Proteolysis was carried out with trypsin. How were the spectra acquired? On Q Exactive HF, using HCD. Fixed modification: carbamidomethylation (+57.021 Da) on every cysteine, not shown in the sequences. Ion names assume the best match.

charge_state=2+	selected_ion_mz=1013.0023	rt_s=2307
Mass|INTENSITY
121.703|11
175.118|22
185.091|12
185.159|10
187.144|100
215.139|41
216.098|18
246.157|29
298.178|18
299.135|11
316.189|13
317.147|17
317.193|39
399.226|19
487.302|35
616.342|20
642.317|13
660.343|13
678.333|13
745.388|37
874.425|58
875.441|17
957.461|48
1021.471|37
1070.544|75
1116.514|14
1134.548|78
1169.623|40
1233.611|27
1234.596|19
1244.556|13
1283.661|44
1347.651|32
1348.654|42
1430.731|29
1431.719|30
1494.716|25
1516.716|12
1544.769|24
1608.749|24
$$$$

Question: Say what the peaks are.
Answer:
175.12: y1
187.14: a2
215.14: b2
216.10: int TN
246.16: y2
298.18: b3-H2O
299.14: int TTN-H2O
316.19: b3
317.15: int TTN
317.19: y3
399.23: b4-H2O
487.30: y5
616.34: y6
660.34: b6-H2O
678.33: b6
745.39: y7
874.43: y8
957.46: y9-CH4SO
1021.47: y9
1070.54: y10-CH4SO
1116.51: y10-H2O
1134.55: y10
1169.62: y11-CH4SO
1233.61: y11
1283.66: y12-CH4SO
1347.65: y12
1348.65: y12 13C
1430.73: y13-CH4SO
1494.72: y13
1544.77: y14-CH4SO
1608.75: y14

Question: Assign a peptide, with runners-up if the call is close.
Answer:
1. TITTNFNVLM(+15.99)EEEGLAAR (0.99)

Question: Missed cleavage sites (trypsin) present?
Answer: None.

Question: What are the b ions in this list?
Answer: b2, b3 and b6.